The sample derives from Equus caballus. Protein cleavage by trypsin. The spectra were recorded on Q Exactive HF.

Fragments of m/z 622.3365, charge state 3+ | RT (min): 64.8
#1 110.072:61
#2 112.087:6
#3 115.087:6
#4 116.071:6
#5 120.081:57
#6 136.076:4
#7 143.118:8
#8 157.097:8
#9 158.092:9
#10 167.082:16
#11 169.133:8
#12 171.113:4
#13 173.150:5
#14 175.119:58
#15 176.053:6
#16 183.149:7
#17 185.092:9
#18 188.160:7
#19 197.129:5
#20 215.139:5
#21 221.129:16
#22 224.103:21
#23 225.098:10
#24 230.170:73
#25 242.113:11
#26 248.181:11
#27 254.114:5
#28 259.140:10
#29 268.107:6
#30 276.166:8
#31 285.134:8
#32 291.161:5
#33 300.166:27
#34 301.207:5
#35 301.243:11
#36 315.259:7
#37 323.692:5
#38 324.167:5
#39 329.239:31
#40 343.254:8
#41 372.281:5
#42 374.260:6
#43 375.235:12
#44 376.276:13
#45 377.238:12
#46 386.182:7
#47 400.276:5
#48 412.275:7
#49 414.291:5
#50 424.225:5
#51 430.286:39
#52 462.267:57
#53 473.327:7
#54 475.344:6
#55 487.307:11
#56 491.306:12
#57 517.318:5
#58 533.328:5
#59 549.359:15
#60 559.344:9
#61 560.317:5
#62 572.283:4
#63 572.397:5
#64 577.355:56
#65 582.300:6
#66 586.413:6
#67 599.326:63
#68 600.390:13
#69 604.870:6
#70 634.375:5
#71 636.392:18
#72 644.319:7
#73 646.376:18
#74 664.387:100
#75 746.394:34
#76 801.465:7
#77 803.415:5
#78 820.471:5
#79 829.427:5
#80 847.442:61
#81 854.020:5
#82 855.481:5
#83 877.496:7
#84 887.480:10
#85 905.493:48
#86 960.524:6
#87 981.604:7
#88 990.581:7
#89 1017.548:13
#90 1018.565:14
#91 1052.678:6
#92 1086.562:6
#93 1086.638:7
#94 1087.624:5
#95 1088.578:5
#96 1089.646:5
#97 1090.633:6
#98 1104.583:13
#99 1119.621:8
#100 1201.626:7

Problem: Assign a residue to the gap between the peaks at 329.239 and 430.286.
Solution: Subtraction gives 101.047, which matches the residue mass of threonine (T) (101.048).

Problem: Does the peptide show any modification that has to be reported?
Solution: Yes, this peptide has a TMT 6/10/11-plex tag on the N-terminus.

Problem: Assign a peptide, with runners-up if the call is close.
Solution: [+229.1629]-VTFSPSGITFHSVTR (confident)

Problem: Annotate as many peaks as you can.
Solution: {"175.119": "y1", "276.166": "y2", "375.235": "y3", "462.267": "y4", "599.326": "y5", "300.166": "y5²⁺", "746.394": "y6", "847.442": "y7", "424.225": "y7²⁺", "960.524": "y8", "1017.548": "y9", "1104.583": "y10", "1201.626": "y11", "329.239": "b1", "430.286": "b2", "577.355": "b3", "664.387": "b4", "905.493": "b7", "1119.621": "b9", "158.092": "y1-NH3", "259.140": "y2-NH3", "582.300": "y5-NH3", "291.161": "y5-H2O²⁺", "829.427": "y7-H2O", "1086.562": "y10-H2O", "412.275": "b2-H2O", "559.344": "b3-H2O", "646.376": "b4-H2O", "887.480": "b7-H2O", "301.243": "a1", "549.359": "a3", "636.392": "a4", "877.496": "a7", "143.118": "internal-GI-CO", "157.097": "internal-SP-CO", "167.082": "internal-SP-H2O", "171.113": "internal-GI", "185.092": "internal-SP", "197.129": "internal-IT-H2O", "215.139": "internal-IT", "224.103": "internal-PSG-H2O", "225.098": "internal-HS", "242.113": "internal-PSG", "285.134": "internal-FH", "324.167": "internal-HSV", "386.182": "internal-TFH", "110.072": "imm H", "112.087": "imm R-NH3", "120.081": "imm F", "230.170": "tag ion", "1018.565": "y9 M+1"}